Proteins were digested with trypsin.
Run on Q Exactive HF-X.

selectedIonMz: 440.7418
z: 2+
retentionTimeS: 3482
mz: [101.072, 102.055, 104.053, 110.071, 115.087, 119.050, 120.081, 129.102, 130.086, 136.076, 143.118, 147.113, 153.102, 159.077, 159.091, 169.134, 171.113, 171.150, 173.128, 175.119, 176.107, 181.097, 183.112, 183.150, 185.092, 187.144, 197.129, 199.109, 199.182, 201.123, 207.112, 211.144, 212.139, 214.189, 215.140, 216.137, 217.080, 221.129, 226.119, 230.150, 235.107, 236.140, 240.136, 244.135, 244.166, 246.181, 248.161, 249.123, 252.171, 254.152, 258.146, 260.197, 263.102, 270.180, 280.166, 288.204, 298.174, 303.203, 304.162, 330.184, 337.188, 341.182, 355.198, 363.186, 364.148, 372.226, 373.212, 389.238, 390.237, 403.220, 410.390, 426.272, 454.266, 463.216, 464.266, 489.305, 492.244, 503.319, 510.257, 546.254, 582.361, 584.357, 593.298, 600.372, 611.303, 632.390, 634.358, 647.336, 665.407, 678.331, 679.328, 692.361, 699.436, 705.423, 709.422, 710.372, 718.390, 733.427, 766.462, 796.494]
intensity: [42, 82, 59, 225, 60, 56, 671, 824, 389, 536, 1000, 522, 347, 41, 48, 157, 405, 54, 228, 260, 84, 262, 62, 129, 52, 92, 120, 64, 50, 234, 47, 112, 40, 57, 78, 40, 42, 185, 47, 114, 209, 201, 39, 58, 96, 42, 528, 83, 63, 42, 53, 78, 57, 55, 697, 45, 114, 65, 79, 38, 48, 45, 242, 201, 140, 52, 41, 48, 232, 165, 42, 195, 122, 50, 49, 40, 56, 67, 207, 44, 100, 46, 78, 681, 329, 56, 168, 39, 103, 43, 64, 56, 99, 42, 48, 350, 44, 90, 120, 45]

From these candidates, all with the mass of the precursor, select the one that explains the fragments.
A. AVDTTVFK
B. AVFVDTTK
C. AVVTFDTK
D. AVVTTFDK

C = AVVTFDTK.

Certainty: very high, 99%
Fragment annotation: y1 147.113; y2 248.161; y3 363.186; y4 510.257; y5 611.303; y6 710.372; b2 171.113; b3 270.180; y1-H2O 129.102; y1-NH3 130.086; y2-H2O 230.150; y4-H2O 492.244; y5-H2O 593.298; y6-H2O 692.361; b2-H2O 153.102; b3-H2O 252.171; a2 143.118; internal TFD 364.148; internal VTFD 463.216; immonium F 120.081